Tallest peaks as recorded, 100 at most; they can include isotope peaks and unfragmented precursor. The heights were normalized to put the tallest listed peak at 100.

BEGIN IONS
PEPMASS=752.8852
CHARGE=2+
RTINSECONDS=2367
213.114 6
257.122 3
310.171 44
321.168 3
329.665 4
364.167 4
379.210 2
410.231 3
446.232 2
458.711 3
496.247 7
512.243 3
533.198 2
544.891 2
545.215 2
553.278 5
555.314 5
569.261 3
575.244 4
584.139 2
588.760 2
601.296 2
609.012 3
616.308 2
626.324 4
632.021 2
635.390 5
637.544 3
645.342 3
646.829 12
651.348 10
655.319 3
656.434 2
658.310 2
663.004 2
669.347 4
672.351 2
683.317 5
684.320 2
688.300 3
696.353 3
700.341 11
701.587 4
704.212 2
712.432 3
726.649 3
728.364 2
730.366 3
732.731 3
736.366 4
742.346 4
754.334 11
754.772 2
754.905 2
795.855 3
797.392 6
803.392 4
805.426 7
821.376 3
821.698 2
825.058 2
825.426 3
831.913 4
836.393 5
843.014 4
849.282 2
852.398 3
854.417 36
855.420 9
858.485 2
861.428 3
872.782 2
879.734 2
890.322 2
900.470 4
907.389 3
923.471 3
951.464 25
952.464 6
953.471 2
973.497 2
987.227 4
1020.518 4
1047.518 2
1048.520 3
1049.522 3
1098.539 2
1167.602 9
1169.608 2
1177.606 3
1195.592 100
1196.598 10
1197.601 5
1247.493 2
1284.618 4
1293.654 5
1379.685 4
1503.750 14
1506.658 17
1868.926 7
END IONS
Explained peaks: {"1195.592": "b11", "310.171": "y3", "854.417": "b8", "951.464": "b9", "700.341": "b6", "651.348": "y6", "1196.598": "b11 M+1", "855.420": "b8 M+1", "805.426": "y8", "952.464": "b9 M+1", "797.392": "b7", "683.317": "b6-NH3", "553.278": "b5", "836.393": "b8-H2O", "1197.601": "b11 M+2", "1049.522": "y10-NH3", "1048.520": "b10", "923.471": "a9", "684.320": "b6-NH3 M+1", "953.471": "b9 M+2", "672.351": "a6"}
Proposed sequence: FPPPNFPGPPFPPP (prob. 98%)
Molecular formula: C78H101N15O16
Theoretical neutral mass: 1503.7551 Da
Error: +0.5 ppm
Bond coverage: 7 of 13
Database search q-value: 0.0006
Peptide ends: one end was not made by the enzyme

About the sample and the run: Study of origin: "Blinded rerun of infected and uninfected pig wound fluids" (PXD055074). The sample comes from Sus scrofa domesticus. The sample: material: wound fluid from dressing; time: 24 hours post infection (day 1); extract: endogenous peptides (30 kDa filtrate). The protease used was trypsin. Instrument for these spectra: timsTOF HT.